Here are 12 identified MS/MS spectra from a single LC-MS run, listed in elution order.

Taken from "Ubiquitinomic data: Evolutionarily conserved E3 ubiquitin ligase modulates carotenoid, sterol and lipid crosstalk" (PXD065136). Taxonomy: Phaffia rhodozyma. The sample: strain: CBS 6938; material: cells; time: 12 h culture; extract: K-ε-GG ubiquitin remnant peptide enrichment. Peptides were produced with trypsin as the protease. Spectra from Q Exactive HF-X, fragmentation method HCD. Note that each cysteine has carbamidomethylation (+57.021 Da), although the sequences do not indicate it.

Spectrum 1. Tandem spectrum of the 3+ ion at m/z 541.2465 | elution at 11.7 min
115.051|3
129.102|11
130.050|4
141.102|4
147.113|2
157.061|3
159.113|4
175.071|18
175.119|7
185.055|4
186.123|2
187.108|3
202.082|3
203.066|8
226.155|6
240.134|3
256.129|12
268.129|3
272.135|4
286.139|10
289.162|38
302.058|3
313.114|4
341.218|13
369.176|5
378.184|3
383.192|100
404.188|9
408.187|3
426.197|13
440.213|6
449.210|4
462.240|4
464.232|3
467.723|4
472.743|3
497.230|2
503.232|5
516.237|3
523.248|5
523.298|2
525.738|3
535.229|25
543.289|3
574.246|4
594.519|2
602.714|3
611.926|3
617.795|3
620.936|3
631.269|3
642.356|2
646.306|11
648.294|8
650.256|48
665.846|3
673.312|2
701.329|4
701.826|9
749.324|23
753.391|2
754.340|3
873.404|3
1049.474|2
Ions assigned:
| m/z | ion |
|---|---|
| 175.119 | y1 |
| 289.162 | y2 |
| 404.188 | y3 |
| 535.229 | y4 |
| 650.256 | y5 |
| 749.324 | y6 |
| 646.306 | y10++ |
| 203.066 | b2 |
| 574.246 | b5 |
| 631.269 | b6 |
| 873.404 | b7 |
| 272.135 | y2-NH3 |
| 516.237 | y8-NH3++ |
| 701.329 | y11-H2O++ |
| 701.826 | y11-NH3++ |
| 185.055 | b2-H2O |
| 313.114 | b3-H2O |
| 175.071 | a2 |
| 543.289 | int(KDGK[+114.0429]) |
Peptide call: DSQKDGK[+114.0429]VDMDNR
Conf.: good, 90%
Alternatives: DSQK[+114.0429]DGKVDMDNR (speculative, 5%)
Elemental formula: C62H104N22O27S
Mass error: +0.9 ppm
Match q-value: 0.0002
Neutral mass: 1620.718 Da

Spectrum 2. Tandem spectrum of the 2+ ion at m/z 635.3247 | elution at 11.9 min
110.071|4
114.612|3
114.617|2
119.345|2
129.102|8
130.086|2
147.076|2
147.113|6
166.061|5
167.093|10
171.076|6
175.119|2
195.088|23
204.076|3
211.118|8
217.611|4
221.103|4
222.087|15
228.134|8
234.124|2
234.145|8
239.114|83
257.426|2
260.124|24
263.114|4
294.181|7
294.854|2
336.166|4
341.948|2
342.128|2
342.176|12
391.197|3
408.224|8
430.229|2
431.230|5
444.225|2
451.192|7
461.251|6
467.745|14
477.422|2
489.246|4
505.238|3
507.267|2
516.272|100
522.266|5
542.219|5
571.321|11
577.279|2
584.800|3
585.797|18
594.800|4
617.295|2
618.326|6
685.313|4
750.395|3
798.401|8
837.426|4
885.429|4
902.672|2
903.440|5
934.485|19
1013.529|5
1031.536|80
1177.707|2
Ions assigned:
| m/z | ion |
|---|---|
| 147.113 | y1 |
| 234.145 | y2 |
| 750.395 | y8 |
| 837.426 | y9 |
| 934.485 | y10 |
| 467.745 | y10++ |
| 1031.536 | y11 |
| 516.272 | y11++ |
| 584.800 | y12++ |
| 239.114 | b2 |
| 336.166 | b3 |
| 129.102 | y1-H2O |
| 130.086 | y1-NH3 |
| 1013.529 | y11-H2O |
| 507.267 | y11-H2O++ |
| 221.103 | b2-H2O |
| 211.118 | a2 |
| 260.124 | int(STA) |
| 110.071 | imm H |
Peptide call: THPPSGSSTALSK
Conf.: firm, 99%
Elemental formula: C53H88N16O20
Mass error: -1.0 ppm
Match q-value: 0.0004
Neutral mass: 1268.635 Da

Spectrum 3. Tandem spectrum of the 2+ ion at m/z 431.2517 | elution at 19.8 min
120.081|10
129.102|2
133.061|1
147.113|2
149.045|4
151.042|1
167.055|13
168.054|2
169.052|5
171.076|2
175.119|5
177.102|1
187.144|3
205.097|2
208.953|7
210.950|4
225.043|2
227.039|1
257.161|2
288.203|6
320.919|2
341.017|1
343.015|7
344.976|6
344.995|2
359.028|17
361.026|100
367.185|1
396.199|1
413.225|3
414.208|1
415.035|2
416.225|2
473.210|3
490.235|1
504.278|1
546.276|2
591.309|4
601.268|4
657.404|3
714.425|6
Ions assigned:
| m/z | ion |
|---|---|
| 147.113 | y1 |
| 657.404 | y6 |
| 714.425 | y7 |
| 205.097 | b2 |
| 129.102 | y1-H2O |
| 177.102 | a2 |
| 120.081 | imm F |
Peptide call: FGGSLRPK
Conf.: good, 90%
Elemental formula: C39H64N12O10
Mass error: +2.3 ppm
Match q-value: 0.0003
Neutral mass: 860.489 Da
Probably co-isolated: SRNDQVSTDLR, 3+, precursor 430.89. Ions: y1 175.119, y2 288.203, b4 473.210, y4 504.278, y5 591.309, b5 601.268

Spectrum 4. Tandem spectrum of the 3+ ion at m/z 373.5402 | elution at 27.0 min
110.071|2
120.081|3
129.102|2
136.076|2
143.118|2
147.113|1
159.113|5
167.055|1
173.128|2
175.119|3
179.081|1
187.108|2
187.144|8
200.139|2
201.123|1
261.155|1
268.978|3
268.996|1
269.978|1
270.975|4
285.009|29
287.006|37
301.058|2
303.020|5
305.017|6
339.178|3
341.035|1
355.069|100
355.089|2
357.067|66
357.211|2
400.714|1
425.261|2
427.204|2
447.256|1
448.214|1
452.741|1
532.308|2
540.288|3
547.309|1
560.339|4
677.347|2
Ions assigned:
| m/z | ion |
|---|---|
| 175.119 | y1 |
| 425.261 | y3 |
| 540.288 | y4 |
| 677.347 | y5 |
| 339.178 | y5++ |
| 452.741 | y7++ |
| 187.144 | a2 |
| 110.071 | imm H |
Peptide call: TINIHDHLR
Conf.: good, 90%
Elemental formula: C48H79N17O14
Mass error: -0.4 ppm
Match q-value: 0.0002
Neutral mass: 1117.599 Da

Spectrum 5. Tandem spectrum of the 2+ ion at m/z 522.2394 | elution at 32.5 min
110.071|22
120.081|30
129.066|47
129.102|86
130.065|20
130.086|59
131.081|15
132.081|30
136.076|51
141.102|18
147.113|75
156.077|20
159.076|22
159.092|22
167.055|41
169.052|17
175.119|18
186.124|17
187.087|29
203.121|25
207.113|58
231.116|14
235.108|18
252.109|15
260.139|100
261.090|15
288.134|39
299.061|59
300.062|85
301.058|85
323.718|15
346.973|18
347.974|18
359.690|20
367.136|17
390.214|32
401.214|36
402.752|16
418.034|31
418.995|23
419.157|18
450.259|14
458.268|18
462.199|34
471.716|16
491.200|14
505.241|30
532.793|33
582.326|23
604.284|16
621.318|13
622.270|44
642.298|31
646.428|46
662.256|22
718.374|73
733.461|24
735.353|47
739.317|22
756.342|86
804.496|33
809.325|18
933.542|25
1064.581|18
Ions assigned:
| m/z | ion |
|---|---|
| 147.113 | y1 |
| 390.214 | y3 |
| 505.241 | y4 |
| 642.298 | y5 |
| 756.342 | y6 |
| 471.716 | y7++ |
| 288.134 | b2 |
| 129.102 | y1-H2O |
| 130.086 | y1-NH3 |
| 739.317 | y6-NH3 |
| 260.139 | a2 |
| 367.136 | int(NHD) |
| 110.071 | imm H |
| 159.092 | imm W |
Peptide call: TWNHDGWK
Conf.: firm, 99%
Elemental formula: C48H62N14O13
Mass error: +2.1 ppm
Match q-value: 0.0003
Neutral mass: 1042.464 Da

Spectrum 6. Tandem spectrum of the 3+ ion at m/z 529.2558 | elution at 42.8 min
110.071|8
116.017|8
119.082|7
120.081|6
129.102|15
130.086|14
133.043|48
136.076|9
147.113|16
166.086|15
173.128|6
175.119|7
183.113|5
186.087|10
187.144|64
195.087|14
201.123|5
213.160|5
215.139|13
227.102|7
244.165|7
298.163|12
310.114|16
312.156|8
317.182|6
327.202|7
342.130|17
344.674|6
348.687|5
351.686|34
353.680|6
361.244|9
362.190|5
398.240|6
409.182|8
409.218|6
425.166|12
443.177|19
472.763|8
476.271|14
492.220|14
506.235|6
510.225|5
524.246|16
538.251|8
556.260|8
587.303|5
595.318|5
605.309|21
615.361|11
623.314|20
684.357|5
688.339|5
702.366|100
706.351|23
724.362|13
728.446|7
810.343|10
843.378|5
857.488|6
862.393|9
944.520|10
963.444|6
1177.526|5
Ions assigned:
| m/z | ion |
|---|---|
| 147.113 | y1 |
| 361.244 | y3 |
| 476.271 | y4 |
| 605.309 | y5 |
| 702.366 | y6 |
| 351.686 | y6++ |
| 862.393 | y7 |
| 963.444 | y8 |
| 215.139 | b2 |
| 409.218 | b4 |
| 524.246 | b5 |
| 623.314 | b6 |
| 724.362 | b7 |
| 129.102 | y1-H2O |
| 130.086 | y1-NH3 |
| 587.303 | y5-H2O |
| 684.357 | y6-H2O |
| 506.235 | b5-H2O |
| 706.351 | b7-H2O |
| 353.680 | b7-H2O++ |
| 187.144 | a2 |
| 244.165 | a3 |
| 595.318 | a6 |
| 195.087 | int(GH) |
| 227.102 | int(PE) |
| 310.114 | int(GHD) |
| 342.130 | int(PED) |
| 409.182 | int(GHDV) |
| 443.177 | int(PEDT) |
| 556.260 | int(PEDTI) |
| 110.071 | imm H |
| 133.043 | imm C(cam) |
Peptide call: TIGHDVTCPEDTIK
Conf.: firm, 99%
Elemental formula: C66H108N18O25S
Mass error: +0.1 ppm
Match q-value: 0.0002
Neutral mass: 1584.746 Da
Probably co-isolated: ISELGWKPK, 2+, precursor 529.31. Ions: b2 201.123, y5 615.361, y6 728.446, y7 857.488, y8 944.520

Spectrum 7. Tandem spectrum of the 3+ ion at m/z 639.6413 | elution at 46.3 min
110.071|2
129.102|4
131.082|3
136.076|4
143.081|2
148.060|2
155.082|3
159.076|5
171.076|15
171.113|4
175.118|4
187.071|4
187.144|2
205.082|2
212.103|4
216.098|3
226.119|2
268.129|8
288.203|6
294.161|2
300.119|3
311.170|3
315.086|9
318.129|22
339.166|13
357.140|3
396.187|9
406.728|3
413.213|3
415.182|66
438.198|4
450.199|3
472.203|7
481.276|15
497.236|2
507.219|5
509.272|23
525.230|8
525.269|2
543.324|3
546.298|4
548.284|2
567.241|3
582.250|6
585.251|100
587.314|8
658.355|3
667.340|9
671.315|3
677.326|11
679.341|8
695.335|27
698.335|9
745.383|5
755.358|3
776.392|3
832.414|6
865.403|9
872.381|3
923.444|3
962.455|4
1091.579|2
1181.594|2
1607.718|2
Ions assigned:
| m/z | ion |
|---|---|
| 175.118 | y1 |
| 288.203 | y2 |
| 587.314 | y5 |
| 294.161 | y5++ |
| 658.355 | y6 |
| 745.383 | y7 |
| 832.414 | y8 |
| 671.315 | b6 |
| 110.071 | imm H |
Peptide call: FHDALSAQSQSSAPSDLR
Conf.: good, 90%
Elemental formula: C80H125N25O30
Mass error: -0.2 ppm
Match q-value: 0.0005
Neutral mass: 1915.902 Da

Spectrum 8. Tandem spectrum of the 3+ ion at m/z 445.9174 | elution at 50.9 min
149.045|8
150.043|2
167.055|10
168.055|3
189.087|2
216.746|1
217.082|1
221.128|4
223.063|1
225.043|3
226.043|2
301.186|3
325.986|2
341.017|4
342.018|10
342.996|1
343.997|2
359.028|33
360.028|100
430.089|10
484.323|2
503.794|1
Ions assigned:
| m/z | ion |
|---|---|
| 484.323 | y4 |
| 503.794 | y9++ |
| 217.082 | b2 |
| 189.087 | a2 |
Peptide call: SEIASLNHPLVR
Conf.: good, 90%
Elemental formula: C58H98N18O18
Mass error: -0.2 ppm
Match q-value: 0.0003
Neutral mass: 1334.730 Da

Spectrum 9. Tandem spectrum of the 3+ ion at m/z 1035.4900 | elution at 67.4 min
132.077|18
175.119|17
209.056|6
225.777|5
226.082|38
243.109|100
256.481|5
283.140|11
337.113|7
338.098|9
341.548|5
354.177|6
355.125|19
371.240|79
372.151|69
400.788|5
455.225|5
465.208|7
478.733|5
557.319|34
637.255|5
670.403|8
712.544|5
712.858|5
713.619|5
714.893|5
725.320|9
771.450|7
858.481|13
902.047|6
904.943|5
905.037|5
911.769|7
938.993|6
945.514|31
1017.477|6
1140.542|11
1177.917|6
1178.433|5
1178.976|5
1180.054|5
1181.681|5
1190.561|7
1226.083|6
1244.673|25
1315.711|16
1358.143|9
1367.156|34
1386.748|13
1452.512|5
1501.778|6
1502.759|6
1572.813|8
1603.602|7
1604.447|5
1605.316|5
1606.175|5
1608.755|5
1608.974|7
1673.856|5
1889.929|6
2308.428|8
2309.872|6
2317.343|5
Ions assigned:
| m/z | ion |
|---|---|
| 175.119 | y1 |
| 371.240 | y3 |
| 557.319 | y4 |
| 670.403 | y5 |
| 771.450 | y6 |
| 858.481 | y7 |
| 945.514 | y8 |
| 1244.673 | y10 |
| 1315.711 | y11 |
| 1386.748 | y12 |
| 1501.778 | y13 |
| 1572.813 | y14 |
| 1673.856 | y15 |
| 1889.929 | y17 |
| 1190.561 | y23++ |
| 1226.083 | y24++ |
| 1367.156 | y27++ |
| 911.769 | y27+++ |
| 243.109 | b2 |
| 372.151 | b3 |
| 725.320 | b7 |
| 1358.143 | y27-H2O++ |
| 226.082 | b2-NH3 |
| 355.125 | b3-NH3 |
| 637.255 | b6-NH3 |
| 283.140 | int(PAN) |
| 354.177 | int(PANA) |
| 455.225 | int(PANAT) |
Peptide call: NQEPANATGSSSASETADAAGK[+114.0429]SSTLWPVR
Conf.: firm, 99%
Elemental formula: C127H202N40O51
Mass error: +1.3 ppm
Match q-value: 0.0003
Neutral mass: 3103.448 Da

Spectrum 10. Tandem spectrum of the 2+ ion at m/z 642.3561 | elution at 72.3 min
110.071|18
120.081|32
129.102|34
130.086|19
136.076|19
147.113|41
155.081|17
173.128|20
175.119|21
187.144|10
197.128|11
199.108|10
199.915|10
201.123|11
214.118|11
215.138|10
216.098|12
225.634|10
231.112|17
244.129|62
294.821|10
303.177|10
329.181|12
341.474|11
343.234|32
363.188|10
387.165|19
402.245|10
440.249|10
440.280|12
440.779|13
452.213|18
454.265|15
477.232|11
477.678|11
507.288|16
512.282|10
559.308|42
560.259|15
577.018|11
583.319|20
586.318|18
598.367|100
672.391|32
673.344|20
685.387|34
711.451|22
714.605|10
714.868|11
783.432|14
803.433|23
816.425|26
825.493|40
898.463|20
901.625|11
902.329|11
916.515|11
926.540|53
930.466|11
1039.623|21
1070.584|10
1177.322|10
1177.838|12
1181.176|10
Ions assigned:
| m/z | ion |
|---|---|
| 147.113 | y1 |
| 363.188 | y3 |
| 559.308 | y5 |
| 672.391 | y6 |
| 803.433 | y7 |
| 916.515 | y8 |
| 507.288 | y9++ |
| 1070.584 | y10 |
| 214.118 | b2 |
| 129.102 | y1-H2O |
| 130.086 | y1-NH3 |
Peptide call: VNGPLMLPVSEK
Conf.: firm, 99%
Elemental formula: C57H98N14O17S
Mass error: +1.7 ppm
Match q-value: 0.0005
Neutral mass: 1282.698 Da
Probably co-isolated: SGVLTNLPVVQR, 2+, precursor 641.88. Ions: y1 175.119, b3 244.129, y2 303.177, y3 402.245, y5 598.367, b7 685.387, y6 711.451, y7 825.493, y8 926.540, y9 1039.623

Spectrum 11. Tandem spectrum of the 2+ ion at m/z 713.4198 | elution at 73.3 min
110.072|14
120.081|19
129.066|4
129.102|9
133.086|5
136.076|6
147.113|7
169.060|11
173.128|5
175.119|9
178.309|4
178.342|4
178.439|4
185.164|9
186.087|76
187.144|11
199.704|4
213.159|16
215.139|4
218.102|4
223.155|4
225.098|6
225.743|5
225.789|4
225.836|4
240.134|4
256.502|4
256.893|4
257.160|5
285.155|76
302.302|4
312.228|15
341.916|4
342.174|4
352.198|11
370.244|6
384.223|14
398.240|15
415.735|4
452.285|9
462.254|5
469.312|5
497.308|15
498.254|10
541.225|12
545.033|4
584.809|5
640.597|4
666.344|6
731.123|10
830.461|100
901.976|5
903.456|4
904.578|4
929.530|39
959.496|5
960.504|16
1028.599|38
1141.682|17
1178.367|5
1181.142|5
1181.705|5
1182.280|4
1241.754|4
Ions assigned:
| m/z | ion |
|---|---|
| 147.113 | y1 |
| 462.254 | y4 |
| 830.461 | y8 |
| 415.735 | y8++ |
| 929.530 | y9 |
| 1028.599 | y10 |
| 1141.682 | y11 |
| 186.087 | b2 |
| 285.155 | b3 |
| 398.240 | b4 |
| 497.308 | b5 |
| 129.102 | y1-H2O |
| 169.060 | b2-NH3 |
| 257.160 | a3 |
| 370.244 | a4 |
| 469.312 | a5 |
| 185.164 | int(VI-CO) |
| 187.144 | int(TI-CO) |
| 213.159 | int(VI) |
| 215.139 | int(TI) |
| 312.228 | int(VIV) |
| 498.254 | int(PGTIE) |
Peptide call: GQVIVVPGTIESVK
Conf.: firm, 99%
Elemental formula: C64H112N16O20
Mass error: +0.8 ppm
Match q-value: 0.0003
Neutral mass: 1424.825 Da

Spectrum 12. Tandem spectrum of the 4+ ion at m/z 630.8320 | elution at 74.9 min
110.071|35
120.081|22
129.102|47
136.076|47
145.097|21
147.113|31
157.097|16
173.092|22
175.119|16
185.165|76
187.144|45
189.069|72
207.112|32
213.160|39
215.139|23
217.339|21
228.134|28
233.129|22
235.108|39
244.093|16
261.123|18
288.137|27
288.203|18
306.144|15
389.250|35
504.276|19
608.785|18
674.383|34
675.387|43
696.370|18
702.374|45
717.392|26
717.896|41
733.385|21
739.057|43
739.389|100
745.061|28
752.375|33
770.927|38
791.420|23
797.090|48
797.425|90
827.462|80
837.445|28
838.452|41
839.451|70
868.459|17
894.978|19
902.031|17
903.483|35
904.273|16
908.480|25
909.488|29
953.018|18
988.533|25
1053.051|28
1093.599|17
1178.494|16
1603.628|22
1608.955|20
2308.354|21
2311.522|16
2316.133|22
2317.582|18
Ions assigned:
| m/z | ion |
|---|---|
| 147.113 | y1 |
| 770.927 | y13++ |
| 839.451 | y14++ |
| 903.483 | y15++ |
| 953.018 | y16++ |
| 988.533 | y17++ |
| 1053.051 | y18++ |
| 702.374 | y18+++ |
| 745.061 | y19+++ |
| 797.090 | y21+++ |
| 189.069 | b2 |
| 288.137 | b3 |
| 129.102 | y1-H2O |
| 894.978 | y15-NH3++ |
| 110.071 | imm H |
| 136.076 | imm Y |
| 797.425 | y21+++ isotope |
Peptide call: MGVQEAVQHGLLRPYEVVHTEK
Conf.: good, 90%
Elemental formula: C111H178N32O33S
Mass error: +1.4 ppm
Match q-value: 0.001
Neutral mass: 2519.299 Da